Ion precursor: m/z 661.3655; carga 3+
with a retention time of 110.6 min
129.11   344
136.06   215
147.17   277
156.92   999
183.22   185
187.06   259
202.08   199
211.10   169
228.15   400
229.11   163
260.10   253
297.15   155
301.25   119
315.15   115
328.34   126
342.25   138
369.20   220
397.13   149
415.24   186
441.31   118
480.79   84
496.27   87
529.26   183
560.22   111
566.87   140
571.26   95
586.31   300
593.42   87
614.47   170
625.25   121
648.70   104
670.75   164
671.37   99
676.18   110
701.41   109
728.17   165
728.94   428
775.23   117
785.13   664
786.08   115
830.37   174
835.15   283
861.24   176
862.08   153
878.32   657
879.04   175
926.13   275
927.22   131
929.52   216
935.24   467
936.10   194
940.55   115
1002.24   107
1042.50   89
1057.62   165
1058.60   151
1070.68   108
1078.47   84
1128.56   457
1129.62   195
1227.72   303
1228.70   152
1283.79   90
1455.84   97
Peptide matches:
1. INSVLDIVAKVEDYYLK [0.99]
Mods: none | Precursor mass error: -1.3 ppm | Share of listed intensity explained: 52% | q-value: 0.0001 | Protein's organism: Mus musculus | Order taken from the database: none
Interpreted peaks: 785.13: y13(2+), 878.32: y15(2+), 935.24: y16(2+), 1128.56: y9, 228.15: b2, 129.11: y1-H2O, 1227.72: y10, 586.31: y4, 147.17: y1, 926.13: y16-H2O(2+), 260.10: y2, 929.52: y7, 136.06: imm. Y, 1129.62: y9 iso1, 529.26: y8(2+), 830.37: y6, 614.47: y10(2+), 211.10: b2-NH3, 1057.62: y8, 670.75: y11(2+), 297.15: b3-H2O, 1228.70: y10 iso1, 397.13: b4-NH3, 625.25: b6-NH3, 315.15: b3, 701.41: y5, 1455.84: y12

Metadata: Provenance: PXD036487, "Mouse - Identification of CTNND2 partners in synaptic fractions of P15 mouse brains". Species sampled: Mus musculus. Sample conditions: strain: Swiss; material: brain synaptic membrane fraction; time: postnatal day 15. The proteins were cleaved with trypsin. Instrument: Orbitrap Fusion; fragmentation: HCD. Fragment tolerance: 0.5 m/z.